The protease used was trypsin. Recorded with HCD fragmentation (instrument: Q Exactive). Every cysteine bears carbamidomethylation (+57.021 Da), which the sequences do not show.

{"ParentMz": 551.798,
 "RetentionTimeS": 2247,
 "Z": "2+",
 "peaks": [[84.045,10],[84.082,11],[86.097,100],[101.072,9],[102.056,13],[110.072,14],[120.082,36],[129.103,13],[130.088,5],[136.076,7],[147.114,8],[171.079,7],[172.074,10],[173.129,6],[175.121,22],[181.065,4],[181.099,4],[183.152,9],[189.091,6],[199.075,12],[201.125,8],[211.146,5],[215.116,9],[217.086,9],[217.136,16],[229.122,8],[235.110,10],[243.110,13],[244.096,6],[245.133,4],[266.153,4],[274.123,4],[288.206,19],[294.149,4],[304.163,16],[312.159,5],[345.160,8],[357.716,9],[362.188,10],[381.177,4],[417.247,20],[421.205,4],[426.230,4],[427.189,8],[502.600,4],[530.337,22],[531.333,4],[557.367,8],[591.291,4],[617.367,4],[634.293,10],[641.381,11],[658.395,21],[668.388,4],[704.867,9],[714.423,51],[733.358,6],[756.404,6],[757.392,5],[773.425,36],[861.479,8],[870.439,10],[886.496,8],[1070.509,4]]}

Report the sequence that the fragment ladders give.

Given a precursor m/z of 551.798 and a charge of 2+, the neutral mass equals 1101.581 Da.

Reading the y ions from the C-terminus, with water plus a proton (19.018) as the start:
y1 175.121: +156.103 = R
y2 288.206: +113.085 = L/I
y3 417.247: +129.041 = E
y4 530.337: +113.090 = L/I
y5 658.395: +128.058 = Q
y6 773.425: +115.030 = D
y7 886.496: +113.071 = L/I
What remains between the final y ion and the whole peptide (MH+)? 216.09 = a gap that fits D + T, or E + S (order open)

The steps fix <gap 216.09>LDQLELR, where a mass stands for residues that they leave open. Each L may be isoleucine.

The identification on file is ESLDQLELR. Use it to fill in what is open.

216.09 = ES (calculated 216.075)
The peptide's calculated mass is 1101.567 Da.

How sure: 0.99
Marked peaks: y1 +R = 175.12 | y2 +L = 288.21 | y3 +E = 417.25 | y4 +L = 530.34 | y5 +Q = 658.40 | y6 +D = 773.43 | y7 +L = 886.50 | b2 +ES = 217.09 | y6-NH3 = 756.40 | b2-H2O = 199.08 | b3-H2O = 312.16 | b4-H2O = 427.19 | a1 = 102.06 | a2 = 189.09 | imm(E-H2O) = 84.05 | imm(L/I) = 86.10 | imm(Q) = 101.07